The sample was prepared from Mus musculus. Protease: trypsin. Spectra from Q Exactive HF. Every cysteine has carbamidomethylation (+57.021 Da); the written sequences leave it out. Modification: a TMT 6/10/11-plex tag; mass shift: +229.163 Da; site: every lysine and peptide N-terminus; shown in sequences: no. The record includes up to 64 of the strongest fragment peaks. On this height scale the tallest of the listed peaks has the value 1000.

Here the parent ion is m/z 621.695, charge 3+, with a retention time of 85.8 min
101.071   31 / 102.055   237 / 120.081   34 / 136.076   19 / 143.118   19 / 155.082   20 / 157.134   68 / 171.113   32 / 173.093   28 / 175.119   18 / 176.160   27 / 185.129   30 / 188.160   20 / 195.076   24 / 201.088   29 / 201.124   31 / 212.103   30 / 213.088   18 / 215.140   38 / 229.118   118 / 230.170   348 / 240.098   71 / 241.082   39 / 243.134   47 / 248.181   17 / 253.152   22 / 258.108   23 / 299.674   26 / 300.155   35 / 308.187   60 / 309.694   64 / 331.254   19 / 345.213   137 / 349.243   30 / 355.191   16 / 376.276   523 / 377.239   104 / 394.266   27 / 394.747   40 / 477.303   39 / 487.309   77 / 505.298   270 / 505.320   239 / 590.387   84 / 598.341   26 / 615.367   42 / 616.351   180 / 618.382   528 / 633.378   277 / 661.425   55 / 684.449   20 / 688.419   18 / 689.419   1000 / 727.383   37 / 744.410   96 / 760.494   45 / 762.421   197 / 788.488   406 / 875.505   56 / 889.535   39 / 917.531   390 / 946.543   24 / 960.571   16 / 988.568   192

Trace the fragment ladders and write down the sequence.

A neutral mass of 1862.063 Da follows from the precursor at m/z 621.695 with charge 3+.

Here is the y series, read from the C-terminus and starting from water plus a proton (19.018):
y1 376.276: +357.258 = K(+229.16)
y2 505.320: +129.044 = E
y3 633.378: +128.058 = Q
y4 762.421: +129.043 = E
y5 875.505: +113.084 = L/I
y6 946.543: +71.038 = A
MH+ minus the last y ion: 916.53 = a gap, left open

b series (read from the N-terminus; start 1.007, a proton):
b1 377.239: +376.232 = F with the terminal +229.16
b2 505.298: +128.059 = Q
b3 618.382: +113.084 = L/I
b4 689.419: +71.037 = A
b5 788.488: +99.069 = V
b6 917.531: +129.043 = E
b7 988.568: +71.037 = A

With a calculated mass of 1862.056 Da, FQLAVEALEQEK is the matched peptide. These steps cannot tell L from I.

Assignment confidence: very high
Assigned peaks: 689.42 b(4), 618.38 b(3), 376.28 y(1), 788.49 b(5), 917.53 b(6), 230.17 cleaved tag, 633.38 y(3), 505.30 b(2), 505.32 y(2), 102.06 immonium E, 762.42 y(4), 988.57 b(7), 616.35 y(3)-NH3, 229.12 VE internal, 377.24 b(1), 744.41 y(4)-H2O, 590.39 a(3), 487.31 y(2)-H2O, 240.10 EQ-H2O internal, 157.13 LA-CO internal, 308.19 y(3)-H2O++, 875.51 y(5), 661.43 a(4), 243.13 LE internal, 760.49 a(5), 615.37 y(3)-H2O, 889.54 a(6), 477.30 a(2), 215.14 LE-CO internal, 300.16 AVE internal, 120.08 immonium F, 171.11 AV internal, 101.07 immonium Q, 201.12 VE-CO internal, 349.24 a(1), 185.13 LA internal, 201.09 EA internal, 173.09 EA-CO internal, 946.54 y(6), 258.11 EQ internal, 143.12 AV-CO internal, 960.57 a(7)